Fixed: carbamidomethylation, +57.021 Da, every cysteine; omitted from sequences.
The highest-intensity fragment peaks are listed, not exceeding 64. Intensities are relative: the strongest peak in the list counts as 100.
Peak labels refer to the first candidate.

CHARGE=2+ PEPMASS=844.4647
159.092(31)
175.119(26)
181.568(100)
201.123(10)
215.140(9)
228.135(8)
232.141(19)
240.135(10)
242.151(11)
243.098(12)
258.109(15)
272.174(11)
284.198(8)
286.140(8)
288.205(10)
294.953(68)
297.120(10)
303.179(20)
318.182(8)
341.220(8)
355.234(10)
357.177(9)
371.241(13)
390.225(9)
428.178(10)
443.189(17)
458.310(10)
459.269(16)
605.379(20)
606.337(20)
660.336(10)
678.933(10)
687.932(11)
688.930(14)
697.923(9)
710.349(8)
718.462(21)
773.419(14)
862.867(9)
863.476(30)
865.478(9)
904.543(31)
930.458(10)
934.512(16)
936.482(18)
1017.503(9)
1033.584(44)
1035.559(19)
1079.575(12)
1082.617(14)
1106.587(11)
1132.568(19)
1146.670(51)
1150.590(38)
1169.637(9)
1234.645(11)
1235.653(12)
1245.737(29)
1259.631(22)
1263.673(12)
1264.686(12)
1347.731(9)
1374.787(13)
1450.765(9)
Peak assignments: y1 +R 175.119, y2 +L 288.205, y3 +K[Acetyl] 458.310, y4 +F 605.379, y5 +L 718.462, y6 +W 904.543, y7 +E 1033.584, y8 +L 1146.670, y9 +V 1245.737, y10 +E 1374.787, b4 443.189, b3-NH3 297.120, int. QEV 357.177, immonium W 159.092
Assignment: ANQEVLEWLFK[Acetyl]LR, probability 0.99
PTMs: acetylation on K11
Molecular formula: C79H122N20O21
Calculated mass: 1686.9093 Da
Neutral mass: 1686.915 Da
Order not shown by the fragments: A1-Q3

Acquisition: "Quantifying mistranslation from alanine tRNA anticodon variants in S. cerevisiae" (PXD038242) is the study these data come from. The sample was sourced from Saccharomyces cerevisiae. Recorded for this sample: material: cells; medium: medium lacking leucine and uracil. Digestion: trypsin. Instrument used: Orbitrap Eclipse. Fragmentation used: HCD.